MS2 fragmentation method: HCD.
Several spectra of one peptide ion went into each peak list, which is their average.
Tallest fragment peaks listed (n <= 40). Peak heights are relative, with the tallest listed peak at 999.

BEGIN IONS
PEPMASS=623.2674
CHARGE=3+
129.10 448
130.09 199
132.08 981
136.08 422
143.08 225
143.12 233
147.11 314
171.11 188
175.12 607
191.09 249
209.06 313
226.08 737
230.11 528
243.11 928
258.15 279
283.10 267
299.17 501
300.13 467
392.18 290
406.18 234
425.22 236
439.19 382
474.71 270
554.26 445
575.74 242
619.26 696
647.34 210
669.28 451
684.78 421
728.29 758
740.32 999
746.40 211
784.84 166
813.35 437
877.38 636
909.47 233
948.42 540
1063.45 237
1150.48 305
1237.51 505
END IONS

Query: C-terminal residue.
Arginine [R].

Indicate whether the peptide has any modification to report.
No, none to report.

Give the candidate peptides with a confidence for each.
NQGLSMSSDAHADEYSR [99%]

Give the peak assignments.
136.08	imm. Y
143.12	int(GL-28)
171.11	int(GL)
175.12	y1
226.08	b2-17
243.11	b2
258.15	int(GLS)
283.10	b3-17
299.17	int(QGL)
300.13	b3
425.22	y3
439.19	y7^2
474.71	y8^2
554.26	y4
575.74	y10^2
619.26	y11^2
669.28	y5
684.78	y12^2
728.29	y13^2
740.32	y6
784.84	y14^2
813.35	y15^2
877.38	y7
948.42	y8
1063.45	y9
1150.48	y10
1237.51	y11

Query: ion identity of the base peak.
The peak at m/z 740.32 is y6: the last 6 residues (ADEYSR), charge 1+.

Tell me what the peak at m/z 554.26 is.
Identity of m/z 554.26: y4 - the last 4 residues (EYSR), charge 1+.

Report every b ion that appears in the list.
b2 and b3.